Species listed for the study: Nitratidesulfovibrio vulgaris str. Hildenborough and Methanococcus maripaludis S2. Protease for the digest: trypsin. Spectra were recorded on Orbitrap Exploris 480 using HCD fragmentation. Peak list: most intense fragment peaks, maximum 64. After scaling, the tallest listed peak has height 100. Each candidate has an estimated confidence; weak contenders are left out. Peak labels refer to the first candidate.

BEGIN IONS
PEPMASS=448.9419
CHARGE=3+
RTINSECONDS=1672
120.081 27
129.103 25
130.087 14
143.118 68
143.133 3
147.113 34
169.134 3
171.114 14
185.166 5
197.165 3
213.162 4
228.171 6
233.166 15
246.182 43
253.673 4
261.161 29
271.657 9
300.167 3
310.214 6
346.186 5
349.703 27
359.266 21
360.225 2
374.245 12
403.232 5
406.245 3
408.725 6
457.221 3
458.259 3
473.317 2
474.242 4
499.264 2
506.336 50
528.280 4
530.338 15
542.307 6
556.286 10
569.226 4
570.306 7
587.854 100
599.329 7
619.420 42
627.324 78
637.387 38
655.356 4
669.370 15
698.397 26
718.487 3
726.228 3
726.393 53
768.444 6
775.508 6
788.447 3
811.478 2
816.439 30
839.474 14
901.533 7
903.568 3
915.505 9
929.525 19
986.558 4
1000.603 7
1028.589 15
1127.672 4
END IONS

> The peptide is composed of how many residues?
The peptide is 13 residues long.

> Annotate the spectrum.
- y1, 147.113
- y2, 246.182
- y3, 359.266
- y4, 506.336
- y4++, 253.673
- y5, 619.420
- y5++, 310.214
- y6, 718.487
- y7, 775.508
- y9, 903.568
- y10++, 530.338
- y11++, 587.854
- y12++, 637.387
- b2, 171.114
- b5, 499.264
- b6, 570.306
- b7, 627.324
- b8, 726.393
- b9, 839.474
- y1-H2O, 129.103
- y1-NH3, 130.087
- y2-H2O, 228.171
- a2, 143.118
- a6, 542.307
- a7, 599.329
- a8, 698.397
- a9, 811.478
- int VL-CO, 185.166
- int VL, 213.162
- int LF-CO, 233.166
- int LF, 261.161
- int LFI, 374.245
- int VLFI, 473.317
- immonium F, 120.081

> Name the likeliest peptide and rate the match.
1. AVDRGAGVLFIVK (confidence 99%)